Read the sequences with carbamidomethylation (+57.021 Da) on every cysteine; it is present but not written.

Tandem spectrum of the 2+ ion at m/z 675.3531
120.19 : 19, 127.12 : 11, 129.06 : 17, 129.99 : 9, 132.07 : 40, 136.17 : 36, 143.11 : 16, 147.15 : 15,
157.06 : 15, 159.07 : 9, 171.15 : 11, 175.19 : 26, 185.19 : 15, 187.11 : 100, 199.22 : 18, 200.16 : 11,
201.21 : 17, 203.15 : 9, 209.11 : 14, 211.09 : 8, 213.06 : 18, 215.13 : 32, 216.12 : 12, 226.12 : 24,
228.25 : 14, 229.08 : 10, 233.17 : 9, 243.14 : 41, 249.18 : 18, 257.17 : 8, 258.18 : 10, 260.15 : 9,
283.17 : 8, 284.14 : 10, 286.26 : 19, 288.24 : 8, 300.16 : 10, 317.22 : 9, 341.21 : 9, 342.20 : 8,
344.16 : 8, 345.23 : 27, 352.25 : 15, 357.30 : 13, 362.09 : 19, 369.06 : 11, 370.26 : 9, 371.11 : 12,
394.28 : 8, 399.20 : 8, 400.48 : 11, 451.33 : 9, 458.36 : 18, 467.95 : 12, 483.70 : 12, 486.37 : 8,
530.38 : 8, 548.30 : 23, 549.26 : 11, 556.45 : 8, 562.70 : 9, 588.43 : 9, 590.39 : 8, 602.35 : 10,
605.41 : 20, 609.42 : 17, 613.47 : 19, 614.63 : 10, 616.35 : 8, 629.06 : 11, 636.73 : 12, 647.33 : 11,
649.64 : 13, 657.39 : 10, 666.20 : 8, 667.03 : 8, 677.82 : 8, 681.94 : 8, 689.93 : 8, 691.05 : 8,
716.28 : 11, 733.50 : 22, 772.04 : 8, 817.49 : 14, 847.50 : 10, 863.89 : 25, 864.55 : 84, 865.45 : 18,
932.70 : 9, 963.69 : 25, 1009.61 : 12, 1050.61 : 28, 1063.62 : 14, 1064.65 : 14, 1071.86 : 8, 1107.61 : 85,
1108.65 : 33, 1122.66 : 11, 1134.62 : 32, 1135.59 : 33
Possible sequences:
* NQGSVMQFIGIR - 0.99
Calculated mass: 1348.6922 Da | Precursor mass error: -0.4 ppm | Protein: Large ribosomal subunit assembly factor BipA (bipA, P57508) | Protein positions: 411-422 | Measured neutral mass: 1348.692 Da
Interpreted peaks:
1107.61 y10
864.55 y7
243.14 b2
1108.65 y10 13C
215.13 a2
1050.61 y9
345.23 y3
175.19 y1
963.69 y8
226.12 b2-NH3
733.50 y6
605.41 y5
120.19 imm(F)
865.45 y7 13C
458.36 y4
300.16 b3
847.50 y7-NH3
588.43 y5-NH3
486.37 b5
283.17 b3-NH3
288.24 y2
666.20 prec-H2O 2+

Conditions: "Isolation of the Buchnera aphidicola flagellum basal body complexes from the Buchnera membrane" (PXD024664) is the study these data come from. The sample material stems from Buchnera aphidicola str. APS (Acyrthosiphon pisum). Recorded for this sample: strain: APS (symbiont of Acyrthosiphon pisum); material: Buchnera cells isolated from pea aphids; host: Acyrthosiphon pisum line LSR1, 4th instar. The proteins were cleaved with trypsin. Instrument used: Orbitrap Fusion. Fragments were measured at unit resolution, so match them within 0.5 m/z.